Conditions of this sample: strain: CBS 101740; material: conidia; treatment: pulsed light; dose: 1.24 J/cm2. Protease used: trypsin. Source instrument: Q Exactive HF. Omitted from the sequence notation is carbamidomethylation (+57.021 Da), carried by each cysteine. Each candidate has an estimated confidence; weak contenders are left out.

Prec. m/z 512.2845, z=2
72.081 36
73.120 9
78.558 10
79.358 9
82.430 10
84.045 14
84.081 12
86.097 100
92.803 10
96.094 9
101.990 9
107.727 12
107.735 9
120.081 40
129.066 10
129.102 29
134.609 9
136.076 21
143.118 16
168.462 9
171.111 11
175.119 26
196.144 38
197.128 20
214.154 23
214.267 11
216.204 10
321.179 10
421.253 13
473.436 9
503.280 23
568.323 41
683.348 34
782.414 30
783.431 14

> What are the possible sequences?
QIVDFFVR
Est. probability: 99%
Competing matches: nothing close

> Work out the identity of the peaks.
72.081 immonium V, 84.045 immonium Q-17, 86.097 immonium L/I, 120.081 immonium F, 175.119 y1, 214.154 a2, 421.253 y3, 503.280 parent-18^2, 568.323 y4, 683.348 y5, 782.414 y6

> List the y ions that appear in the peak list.
y1, y3, y4, y5 and y6.